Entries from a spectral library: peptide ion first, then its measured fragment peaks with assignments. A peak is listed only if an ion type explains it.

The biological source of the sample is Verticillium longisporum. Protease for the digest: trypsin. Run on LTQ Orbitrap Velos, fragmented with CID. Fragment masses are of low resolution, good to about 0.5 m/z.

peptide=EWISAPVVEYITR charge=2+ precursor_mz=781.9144
- 1248.77(2.4) y11 iso1
- 1247.81(4.9) y11
- 1134.59(16.8) y10
- 1048.77(3.1) y9 iso1
- 1047.73(5.9) y9
- 993.61(3.3) b9-H2O
- 977.66(38.0) y8 iso1
- 976.58(100.0) y8
- 762.34(10.2) y6-H2O
- 681.51(5.7) y5
- 588.49(2.3) b5 iso1
- 587.31(15.7) b5
- 316.15(10.2) b2
Match probability: 0.99